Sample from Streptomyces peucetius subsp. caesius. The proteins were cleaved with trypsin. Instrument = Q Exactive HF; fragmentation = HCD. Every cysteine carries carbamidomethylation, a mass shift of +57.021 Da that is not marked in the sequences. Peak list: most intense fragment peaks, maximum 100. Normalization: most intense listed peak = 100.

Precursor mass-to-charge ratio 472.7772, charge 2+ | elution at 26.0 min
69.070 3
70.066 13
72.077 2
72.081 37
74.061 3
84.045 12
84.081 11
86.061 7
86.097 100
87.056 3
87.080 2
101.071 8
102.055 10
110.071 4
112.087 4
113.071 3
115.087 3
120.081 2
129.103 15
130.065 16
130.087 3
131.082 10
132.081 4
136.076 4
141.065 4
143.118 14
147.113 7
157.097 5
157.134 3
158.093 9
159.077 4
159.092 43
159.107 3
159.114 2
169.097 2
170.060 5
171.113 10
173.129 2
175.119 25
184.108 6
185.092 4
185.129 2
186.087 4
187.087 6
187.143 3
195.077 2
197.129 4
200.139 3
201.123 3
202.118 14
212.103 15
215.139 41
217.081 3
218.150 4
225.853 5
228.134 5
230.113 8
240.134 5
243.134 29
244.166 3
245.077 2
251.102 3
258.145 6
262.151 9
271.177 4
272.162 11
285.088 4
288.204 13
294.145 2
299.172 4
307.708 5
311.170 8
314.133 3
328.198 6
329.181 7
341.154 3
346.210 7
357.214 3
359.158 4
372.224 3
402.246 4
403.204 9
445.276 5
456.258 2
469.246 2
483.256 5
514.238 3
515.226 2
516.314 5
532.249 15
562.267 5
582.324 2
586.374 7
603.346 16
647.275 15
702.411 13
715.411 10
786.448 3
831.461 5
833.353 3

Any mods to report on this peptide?
No modifications to list.

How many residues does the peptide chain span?
Number of residues: 9.

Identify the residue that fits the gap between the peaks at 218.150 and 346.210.
A difference of 128.060 is observed; it matches glutamine (Q), residue mass 128.059.

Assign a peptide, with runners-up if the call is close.
IEVSAVQAK (confident)

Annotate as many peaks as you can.
86.097 imm. L/I
215.139 a2
72.081 imm. V
243.134 b2
603.346 y6
129.103 y1-H2O
702.411 y7
84.045 imm. E-H2O
84.081 imm. K-NH3
102.055 imm. E
101.071 imm. Q
346.210 y3
329.181 y3-NH3
147.113 y1
328.198 y3-H2O
258.145 int(VSA)
445.276 y4
516.314 y5
240.134 int(VSA-H2O)
831.461 y8
218.150 y2
299.172 int(AVQ)
357.214 int(VSAV)
201.123 y2-NH3
130.087 y1-NH3
200.139 y2-H2O

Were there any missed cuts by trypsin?
No missed cleavages.

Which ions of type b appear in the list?
b2.

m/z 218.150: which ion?
m/z 218.150 corresponds to y2, i.e. the last 2 residues (AK), charge 1+.

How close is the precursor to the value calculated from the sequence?
We calculate m/z 472.7742, so the error is +6.3 ppm.